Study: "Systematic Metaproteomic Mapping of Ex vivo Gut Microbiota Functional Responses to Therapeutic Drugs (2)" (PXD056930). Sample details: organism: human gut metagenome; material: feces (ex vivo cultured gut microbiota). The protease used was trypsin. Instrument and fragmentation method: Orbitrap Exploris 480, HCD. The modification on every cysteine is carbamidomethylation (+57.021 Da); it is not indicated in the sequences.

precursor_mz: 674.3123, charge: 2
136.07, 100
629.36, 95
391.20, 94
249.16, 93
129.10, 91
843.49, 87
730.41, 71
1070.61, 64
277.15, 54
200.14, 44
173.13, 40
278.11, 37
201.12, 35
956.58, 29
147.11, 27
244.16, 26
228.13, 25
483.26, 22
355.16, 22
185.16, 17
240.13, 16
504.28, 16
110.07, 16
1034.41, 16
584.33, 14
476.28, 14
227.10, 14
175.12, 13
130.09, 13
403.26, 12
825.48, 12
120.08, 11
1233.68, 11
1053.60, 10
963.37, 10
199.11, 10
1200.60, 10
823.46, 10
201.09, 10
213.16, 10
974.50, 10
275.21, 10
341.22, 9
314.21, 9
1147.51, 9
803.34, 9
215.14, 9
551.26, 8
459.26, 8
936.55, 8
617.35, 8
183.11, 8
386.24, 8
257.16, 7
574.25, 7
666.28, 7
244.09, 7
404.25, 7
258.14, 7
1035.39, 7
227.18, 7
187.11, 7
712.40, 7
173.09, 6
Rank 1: SLLACHDFCPK
Est. probability: 0.99
Close rivals: none close
PTMs: only the fixed ones | Mass error: -0.8 ppm | Intensity explained: 23% | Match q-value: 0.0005 | Peptide ends: one end was not made by the enzyme | Residues the ladder does not order: S1-L2, F8-C9
Interpreted peaks:
110.07 → immonium H
120.08 → immonium F
129.10 → y(1)-H2O
130.09 → y(1)-NH3
147.11 → y(1)
173.13 → a(2)
183.11 → b(2)-H2O
201.12 → b(2)
244.16 → y(2)
314.21 → b(3)
551.26 → y(4)
574.25 → y(9)²⁺
666.28 → y(5)
803.34 → y(6)
963.37 → y(7)
1034.41 → y(8)
1147.51 → y(9)